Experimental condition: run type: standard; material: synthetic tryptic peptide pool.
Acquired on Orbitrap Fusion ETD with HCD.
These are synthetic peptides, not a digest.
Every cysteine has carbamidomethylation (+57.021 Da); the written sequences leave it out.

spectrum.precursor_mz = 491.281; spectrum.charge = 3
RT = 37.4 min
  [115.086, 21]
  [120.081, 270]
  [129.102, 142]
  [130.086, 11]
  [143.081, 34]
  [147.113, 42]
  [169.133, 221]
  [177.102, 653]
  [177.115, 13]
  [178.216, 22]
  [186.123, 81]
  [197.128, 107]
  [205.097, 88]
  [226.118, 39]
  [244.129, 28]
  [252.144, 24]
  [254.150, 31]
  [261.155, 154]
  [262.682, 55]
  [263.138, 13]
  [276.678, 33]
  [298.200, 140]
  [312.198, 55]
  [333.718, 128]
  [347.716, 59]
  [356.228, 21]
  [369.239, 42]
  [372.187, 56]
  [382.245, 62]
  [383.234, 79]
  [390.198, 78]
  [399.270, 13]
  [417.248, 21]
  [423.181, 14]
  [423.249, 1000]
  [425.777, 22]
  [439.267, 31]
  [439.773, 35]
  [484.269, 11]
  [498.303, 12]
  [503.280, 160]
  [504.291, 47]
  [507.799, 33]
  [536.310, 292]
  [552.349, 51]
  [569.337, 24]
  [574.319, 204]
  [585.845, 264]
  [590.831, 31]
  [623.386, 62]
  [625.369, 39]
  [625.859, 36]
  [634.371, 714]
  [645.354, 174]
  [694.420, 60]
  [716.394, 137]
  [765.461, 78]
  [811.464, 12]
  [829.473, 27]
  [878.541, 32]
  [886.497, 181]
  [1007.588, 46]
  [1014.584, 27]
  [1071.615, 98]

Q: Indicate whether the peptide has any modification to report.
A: No, there is none to report.

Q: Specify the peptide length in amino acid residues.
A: Residue count: 15.

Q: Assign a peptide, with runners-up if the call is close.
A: GFPVGKGLAAALENK, probability 99%

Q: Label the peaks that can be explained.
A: 115.086 = int(AA-CO), 120.081 = imm. F, 129.102 = y1-H2O, 130.086 = y1-NH3, 143.081 = int(AA), 147.113 = y1, 169.133 = int(PV-CO), 177.102 = a2, 186.123 = int(GK), 197.128 = int(PV), 205.097 = b2, 244.129 = y2-NH3, 252.144 = y4^2+, 254.150 = int(PVG), 261.155 = y2, 356.228 = int(GKGL), 372.187 = y3-H2O, 382.245 = int(PVGK), 390.198 = y3, 423.249 = y13^3+, 439.267 = int(PVGKG), 503.280 = y4, 504.291 = y4 iso1, 507.799 = y10^2+, 536.310 = y11^2+, 552.349 = int(PVGKGL), 574.319 = y5, 585.845 = y12^2+, 625.859 = y13-NH3^2+, 634.371 = y13^2+, 645.354 = y6, 716.394 = y7, 811.464 = y8-H2O, 829.473 = y8, 886.497 = y9, 1014.584 = y10, 1071.615 = y11